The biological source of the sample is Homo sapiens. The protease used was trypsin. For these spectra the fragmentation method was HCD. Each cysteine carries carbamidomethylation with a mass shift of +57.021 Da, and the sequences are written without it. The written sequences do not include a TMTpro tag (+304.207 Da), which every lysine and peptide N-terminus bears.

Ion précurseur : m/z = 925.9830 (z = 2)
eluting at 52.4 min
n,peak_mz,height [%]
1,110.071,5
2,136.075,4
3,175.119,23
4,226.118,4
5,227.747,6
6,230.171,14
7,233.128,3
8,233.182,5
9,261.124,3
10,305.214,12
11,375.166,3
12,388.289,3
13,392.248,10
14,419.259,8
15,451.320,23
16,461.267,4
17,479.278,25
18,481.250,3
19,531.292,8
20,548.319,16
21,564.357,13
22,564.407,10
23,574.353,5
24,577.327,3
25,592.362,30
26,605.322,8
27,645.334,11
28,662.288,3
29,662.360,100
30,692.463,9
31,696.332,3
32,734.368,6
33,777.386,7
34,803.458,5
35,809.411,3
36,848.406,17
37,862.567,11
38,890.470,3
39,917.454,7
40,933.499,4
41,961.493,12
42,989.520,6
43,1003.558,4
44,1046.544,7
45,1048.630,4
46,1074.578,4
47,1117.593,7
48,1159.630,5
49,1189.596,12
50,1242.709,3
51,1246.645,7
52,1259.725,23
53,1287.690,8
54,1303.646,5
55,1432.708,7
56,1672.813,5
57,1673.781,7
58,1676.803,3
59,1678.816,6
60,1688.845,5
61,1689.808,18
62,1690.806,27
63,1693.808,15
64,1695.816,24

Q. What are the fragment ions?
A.
| m/z | ion |
|---|---|
| 175.119 | y1 |
| 548.319 | y4 |
| 662.360 | y5 |
| 777.386 | y6 |
| 890.470 | y7 |
| 1003.558 | y8 |
| 1117.593 | y9 |
| 1246.645 | y10 |
| 1432.708 | y12 |
| 419.259 | b1 |
| 605.322 | b3 |
| 734.368 | b4 |
| 848.406 | b5 |
| 961.493 | b6 |
| 1074.578 | b7 |
| 1189.596 | b8 |
| 1303.646 | b9 |
| 531.292 | y4-NH3 |
| 645.334 | y5-NH3 |
| 577.327 | a3 |
| 933.499 | a6 |
| 233.128 | int(PY-CO) |
| 261.124 | int(PY) |
| 375.166 | int(NPY) |
| 136.075 | imm Y |
| 305.214 | intact tag |

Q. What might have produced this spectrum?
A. NGEENIIDNPYLR
Est. probability: 99%
Alternatives: none found

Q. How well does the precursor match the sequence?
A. Calculated m/z: 925.9820; error: +1.1 ppm.

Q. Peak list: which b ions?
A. b1, b3, b4, b5, b6, b7, b8 and b9.